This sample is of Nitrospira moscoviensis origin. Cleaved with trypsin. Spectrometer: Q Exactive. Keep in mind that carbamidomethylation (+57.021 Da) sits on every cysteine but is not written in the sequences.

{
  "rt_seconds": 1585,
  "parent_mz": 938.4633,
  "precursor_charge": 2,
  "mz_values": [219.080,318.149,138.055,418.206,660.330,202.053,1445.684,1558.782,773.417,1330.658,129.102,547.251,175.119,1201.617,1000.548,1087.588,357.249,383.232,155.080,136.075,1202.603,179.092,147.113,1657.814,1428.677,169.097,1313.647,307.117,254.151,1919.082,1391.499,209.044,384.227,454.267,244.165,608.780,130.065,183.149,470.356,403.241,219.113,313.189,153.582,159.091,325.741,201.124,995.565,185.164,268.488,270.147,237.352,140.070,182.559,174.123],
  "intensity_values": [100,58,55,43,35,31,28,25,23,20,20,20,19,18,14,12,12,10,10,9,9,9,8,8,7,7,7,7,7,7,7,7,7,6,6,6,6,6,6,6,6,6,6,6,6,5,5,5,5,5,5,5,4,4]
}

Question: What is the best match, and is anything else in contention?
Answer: AM[Oxidation]VLDENSNLILEGGER - 99%

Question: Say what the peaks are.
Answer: 155.080 = b2-CH4SO, 175.119 = y1, 219.080 = b2, 254.151 = b3-CH4SO, 318.149 = b3, 418.206 = y4, 547.251 = y5, 660.330 = y6, 773.417 = y7, 1000.548 = y9, 1087.588 = y10, 1201.617 = y11, 1313.647 = y12-NH3, 1330.658 = y12, 1428.677 = y13-NH3, 1445.684 = y13, 1558.782 = y14, 1657.814 = y15

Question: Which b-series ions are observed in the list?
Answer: b2 and b3.

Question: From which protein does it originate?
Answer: Peptidase C14 caspase domain-containing protein (NITMOv2_3684, A0A0K2GGK9), residues 249 to 265.

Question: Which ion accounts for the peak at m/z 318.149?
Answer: For m/z 318.149, the assignment is b3: the first 3 residues (AMV), charge 1+.